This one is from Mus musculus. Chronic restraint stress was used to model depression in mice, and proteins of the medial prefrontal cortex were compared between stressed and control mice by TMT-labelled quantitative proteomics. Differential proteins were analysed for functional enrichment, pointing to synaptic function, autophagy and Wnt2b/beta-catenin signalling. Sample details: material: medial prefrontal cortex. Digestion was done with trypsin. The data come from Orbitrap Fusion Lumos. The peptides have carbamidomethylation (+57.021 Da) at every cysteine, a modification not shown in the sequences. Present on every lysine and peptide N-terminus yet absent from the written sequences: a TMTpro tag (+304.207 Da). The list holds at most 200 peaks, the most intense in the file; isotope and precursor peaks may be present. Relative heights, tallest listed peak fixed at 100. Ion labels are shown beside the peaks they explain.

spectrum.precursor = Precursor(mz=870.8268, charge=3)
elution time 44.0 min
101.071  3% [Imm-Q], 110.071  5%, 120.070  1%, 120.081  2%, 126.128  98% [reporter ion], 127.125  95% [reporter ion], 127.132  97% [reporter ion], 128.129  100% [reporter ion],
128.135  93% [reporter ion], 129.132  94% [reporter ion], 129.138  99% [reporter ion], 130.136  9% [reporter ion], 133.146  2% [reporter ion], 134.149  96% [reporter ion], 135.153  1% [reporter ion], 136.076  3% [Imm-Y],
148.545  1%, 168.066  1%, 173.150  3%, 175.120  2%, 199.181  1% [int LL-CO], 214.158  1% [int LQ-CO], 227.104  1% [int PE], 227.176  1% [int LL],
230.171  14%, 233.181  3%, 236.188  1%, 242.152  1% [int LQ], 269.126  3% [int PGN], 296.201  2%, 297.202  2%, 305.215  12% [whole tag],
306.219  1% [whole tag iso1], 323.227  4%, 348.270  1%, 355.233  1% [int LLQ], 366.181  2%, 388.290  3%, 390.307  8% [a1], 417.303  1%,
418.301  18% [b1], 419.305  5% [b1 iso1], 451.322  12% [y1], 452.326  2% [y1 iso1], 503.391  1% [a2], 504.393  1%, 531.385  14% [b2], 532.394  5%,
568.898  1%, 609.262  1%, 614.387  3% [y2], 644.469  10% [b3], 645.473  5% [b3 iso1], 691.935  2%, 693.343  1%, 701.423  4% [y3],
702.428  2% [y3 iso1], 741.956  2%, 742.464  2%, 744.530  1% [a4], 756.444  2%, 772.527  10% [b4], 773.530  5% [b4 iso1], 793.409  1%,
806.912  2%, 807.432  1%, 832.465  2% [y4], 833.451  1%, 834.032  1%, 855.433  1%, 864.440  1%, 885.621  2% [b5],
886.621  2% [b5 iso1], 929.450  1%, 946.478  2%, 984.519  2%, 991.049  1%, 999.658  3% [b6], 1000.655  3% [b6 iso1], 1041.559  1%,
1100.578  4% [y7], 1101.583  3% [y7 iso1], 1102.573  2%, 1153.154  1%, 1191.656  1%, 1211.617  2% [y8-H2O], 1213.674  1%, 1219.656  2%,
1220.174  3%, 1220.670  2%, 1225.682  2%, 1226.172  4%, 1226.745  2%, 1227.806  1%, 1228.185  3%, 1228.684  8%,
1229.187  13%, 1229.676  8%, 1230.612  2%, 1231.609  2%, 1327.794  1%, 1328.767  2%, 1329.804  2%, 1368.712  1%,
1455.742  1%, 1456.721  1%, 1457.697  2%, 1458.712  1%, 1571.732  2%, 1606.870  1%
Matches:
1) LLLQINPEREPGNMSYK (0.99)
Theoretical neutral mass: 2609.4496 Da | Matched intensity: 86% | Backbone bonds with an ion: 11 of 16 | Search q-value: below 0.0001 | From protein: Huntingtin (Htt, P42859)